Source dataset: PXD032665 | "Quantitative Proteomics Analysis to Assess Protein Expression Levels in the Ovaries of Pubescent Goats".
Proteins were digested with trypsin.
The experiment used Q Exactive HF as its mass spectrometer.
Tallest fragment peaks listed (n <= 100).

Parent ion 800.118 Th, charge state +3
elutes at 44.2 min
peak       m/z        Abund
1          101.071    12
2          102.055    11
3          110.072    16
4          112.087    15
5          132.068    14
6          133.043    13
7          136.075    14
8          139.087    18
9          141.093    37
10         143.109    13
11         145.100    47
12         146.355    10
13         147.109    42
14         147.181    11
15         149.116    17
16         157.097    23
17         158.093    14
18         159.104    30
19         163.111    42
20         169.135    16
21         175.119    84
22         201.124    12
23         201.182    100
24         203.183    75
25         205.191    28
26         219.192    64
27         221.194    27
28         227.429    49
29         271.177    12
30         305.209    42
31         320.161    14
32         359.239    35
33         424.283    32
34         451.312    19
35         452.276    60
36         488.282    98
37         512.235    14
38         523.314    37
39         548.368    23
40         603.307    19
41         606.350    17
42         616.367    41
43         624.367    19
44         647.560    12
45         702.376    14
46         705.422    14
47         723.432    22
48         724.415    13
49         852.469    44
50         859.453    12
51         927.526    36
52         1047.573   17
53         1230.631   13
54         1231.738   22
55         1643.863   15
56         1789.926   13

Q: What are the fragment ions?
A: 175.119 [y1 +R] | 359.239 [y3 +AL] | 488.282 [y4 +E] | 603.307 [y5 +D] | 702.376 [y6 +V] | 1231.738 [y8 +K[+304.2054]P] | 616.367 [y8++] | 724.415 [y10++ +TD] | 452.276 [b1 +[+304.2054]-F] | 523.314 [b2 +A] | 624.367 [b3 +T] | 723.432 [b4 +V] | 852.469 [b5 +E] | 158.093 [y1-NH3] | 271.177 [y2-NH3] | 606.350 [b3-H2O] | 705.422 [b4-H2O] | 1047.573 [b14-NH3++] | 424.283 [a1] | 512.235 [internal PVDEA] | 102.055 [Imm-E] | 112.087 [Imm-R-NH3] | 305.209 [whole tag]

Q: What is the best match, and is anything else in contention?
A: [+304.2054]-FATVEVTDK[+304.2054]PVDEALR, probability 0.99

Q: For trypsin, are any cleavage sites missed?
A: There are none.

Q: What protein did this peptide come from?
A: Heme-binding protein 1 (A0A8C2QR49), residues 56 to 71; it is shared, with other genes numbering 1.

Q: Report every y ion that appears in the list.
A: y1, y3, y4, y5, y6, y8 and y10.